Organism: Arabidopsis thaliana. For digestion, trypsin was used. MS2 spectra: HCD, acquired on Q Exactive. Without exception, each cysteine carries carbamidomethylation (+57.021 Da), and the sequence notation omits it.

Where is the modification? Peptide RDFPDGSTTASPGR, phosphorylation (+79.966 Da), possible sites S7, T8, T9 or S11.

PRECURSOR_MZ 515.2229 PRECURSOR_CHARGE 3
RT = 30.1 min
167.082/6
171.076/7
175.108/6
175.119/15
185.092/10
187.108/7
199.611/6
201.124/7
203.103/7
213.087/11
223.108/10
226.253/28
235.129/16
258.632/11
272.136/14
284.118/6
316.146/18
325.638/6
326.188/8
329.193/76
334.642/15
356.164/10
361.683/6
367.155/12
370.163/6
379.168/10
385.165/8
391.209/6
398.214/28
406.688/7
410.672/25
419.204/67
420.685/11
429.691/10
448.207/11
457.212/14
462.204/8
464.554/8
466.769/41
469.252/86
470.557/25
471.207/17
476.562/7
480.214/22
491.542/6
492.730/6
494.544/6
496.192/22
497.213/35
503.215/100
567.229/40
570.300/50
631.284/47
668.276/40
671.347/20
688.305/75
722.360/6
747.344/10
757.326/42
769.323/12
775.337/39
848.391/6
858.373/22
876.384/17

The site is S11, that is, RDFPDGSTTAS[Phospho]PGR. Ion evidence (y5^2+ at 284.118, y4 at 496.192 and y5 at 567.229) fits S11, not T9. A modification at S11 accounts for y4 at 496.192, y5 at 567.229 and y6 at 668.276, whereas one at T8 does not. With the modification on S11 there is a fit to y5 at 567.229, y6 at 668.276 and b7 at 775.337; with it on S7 there is not.

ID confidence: confident
Interpreted peaks: 175.11: internal TT-28; 175.12: y1; 185.09: internal PD-28; 199.61: y4-98^2+; 203.10: internal TT; 213.09: internal PD; 235.13: y5-98^2+; 258.63: b4^2+; 272.14: b2; 284.12: y5^2+; 316.15: b5^2+; 325.64: y6-18^2+; 329.19: y3; 334.64: y6^2+; 379.17: b7-18^2+; 385.17: y7^2+; 391.21: a3; 398.21: y4-98; 419.20: b3; 429.69: b8-18^2+; 469.25: y5-98; 480.21: b9-18^2+; 496.19: y4; 567.23: y5; 570.30: y6-98; 631.28: b5; 668.28: y6; 671.35: y7-98; 688.31: b6; 747.34: a7; 757.33: b7-18; 769.32: y7; 775.34: b7; 848.39: a8; 858.37: b8-18; 876.38: b8